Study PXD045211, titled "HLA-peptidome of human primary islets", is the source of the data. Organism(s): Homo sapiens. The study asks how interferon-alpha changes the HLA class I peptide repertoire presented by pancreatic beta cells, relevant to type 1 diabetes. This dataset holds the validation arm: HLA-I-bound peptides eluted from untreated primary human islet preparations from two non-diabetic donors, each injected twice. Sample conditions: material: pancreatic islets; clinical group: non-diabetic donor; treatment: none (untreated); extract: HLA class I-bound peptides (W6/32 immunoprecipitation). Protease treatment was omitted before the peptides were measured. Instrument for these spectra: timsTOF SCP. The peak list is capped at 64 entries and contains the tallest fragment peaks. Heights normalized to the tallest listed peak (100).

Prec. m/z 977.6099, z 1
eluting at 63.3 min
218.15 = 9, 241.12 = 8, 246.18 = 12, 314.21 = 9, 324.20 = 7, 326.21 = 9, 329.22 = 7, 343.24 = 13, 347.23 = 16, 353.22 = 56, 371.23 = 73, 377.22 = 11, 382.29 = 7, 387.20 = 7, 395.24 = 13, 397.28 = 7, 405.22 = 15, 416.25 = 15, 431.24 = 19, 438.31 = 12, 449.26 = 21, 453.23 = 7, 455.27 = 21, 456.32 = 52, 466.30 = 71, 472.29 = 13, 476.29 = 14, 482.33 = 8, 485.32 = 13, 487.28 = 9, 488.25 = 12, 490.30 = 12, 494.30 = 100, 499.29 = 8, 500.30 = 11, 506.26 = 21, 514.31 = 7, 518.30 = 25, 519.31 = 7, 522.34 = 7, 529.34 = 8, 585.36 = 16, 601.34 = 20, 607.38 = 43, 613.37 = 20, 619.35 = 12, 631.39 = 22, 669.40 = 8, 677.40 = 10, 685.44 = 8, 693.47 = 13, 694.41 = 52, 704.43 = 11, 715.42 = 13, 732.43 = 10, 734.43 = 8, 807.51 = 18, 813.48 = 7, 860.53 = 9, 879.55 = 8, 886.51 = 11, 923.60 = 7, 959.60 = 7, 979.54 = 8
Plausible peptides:
* GLLSIFTKV (99%)
Modifications: none
Precursor mass error: +7.1 ppm
Explained intensity: 54%
Bond coverage: 7 of 8
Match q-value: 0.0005
Protein match: tRNA (32-2'-O)-methyltransferase regulator THADA (THADA, Q6YHU6)
Observed mass: 976.603 Da
Stretches of unproven order: G1-L2
Peak identities: y2 (246.18) | y3 (347.23) | y4 (494.30) | y5 (607.38) | y6 (694.41) | y7 (807.51) | b4 (371.23) | b6 (631.39) | b7 (732.43) | b8 (860.53) | y3-H2O (329.22) | y4-H2O (476.29) | y6-NH3 (677.40) | b4-H2O (353.22) | b5-H2O (466.30) | b6-H2O (613.37) | a4 (343.24) | a7 (704.43) | parent-H2O (959.60) | int. LLS (314.21) | int. FTK (377.22) | int. IFTK (490.30)